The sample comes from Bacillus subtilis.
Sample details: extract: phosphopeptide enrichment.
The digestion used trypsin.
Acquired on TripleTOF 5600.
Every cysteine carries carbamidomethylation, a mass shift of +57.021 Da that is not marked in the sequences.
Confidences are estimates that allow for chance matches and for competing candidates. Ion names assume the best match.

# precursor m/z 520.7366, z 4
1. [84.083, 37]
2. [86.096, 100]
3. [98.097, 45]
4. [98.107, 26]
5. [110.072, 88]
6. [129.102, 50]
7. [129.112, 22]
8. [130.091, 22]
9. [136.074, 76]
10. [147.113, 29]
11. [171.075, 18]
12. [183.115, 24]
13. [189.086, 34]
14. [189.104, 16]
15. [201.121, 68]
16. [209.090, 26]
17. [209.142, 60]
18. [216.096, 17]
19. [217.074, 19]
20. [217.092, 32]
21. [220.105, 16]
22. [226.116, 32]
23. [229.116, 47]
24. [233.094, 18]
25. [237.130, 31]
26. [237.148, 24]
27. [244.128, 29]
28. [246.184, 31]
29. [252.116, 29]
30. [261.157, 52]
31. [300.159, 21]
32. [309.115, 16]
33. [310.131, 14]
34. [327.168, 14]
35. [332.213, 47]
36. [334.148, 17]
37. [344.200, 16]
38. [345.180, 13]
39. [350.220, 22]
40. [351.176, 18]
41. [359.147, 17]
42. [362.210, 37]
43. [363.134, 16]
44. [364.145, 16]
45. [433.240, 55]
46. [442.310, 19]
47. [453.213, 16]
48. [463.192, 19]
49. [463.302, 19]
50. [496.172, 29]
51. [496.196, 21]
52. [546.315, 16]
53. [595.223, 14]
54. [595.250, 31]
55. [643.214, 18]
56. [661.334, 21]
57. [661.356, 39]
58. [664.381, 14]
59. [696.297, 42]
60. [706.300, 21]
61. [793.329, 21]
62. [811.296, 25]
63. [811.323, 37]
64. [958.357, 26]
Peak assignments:
L/I immonium: 86.096
H immonium: 110.072
Y immonium: 136.074
y4: 433.240
y2: 261.157
y1-H2O: 129.102
b6: 696.297
y6: 661.356
y3: 362.210
b7: 811.323
a2: 189.086
y1: 147.113
y2-NH3: 244.128
b8: 958.357
int. AID: 300.159
int. VHN: 351.176
b4: 453.213
y3-H2O: 344.200
y3-NH3: 345.180
Assignment: SEVHNEDM(+15.99)YNAIDLATNK [0.99]
Modified residues: oxidation on M8
Elemental formula: C86H134N24O34S
Calculated mass: 2078.9215 Da
Protein: Ribosome hibernation promotion factor (yvyD, P28368)
Residues: 66-83
Precursor neutral mass: 2078.917 Da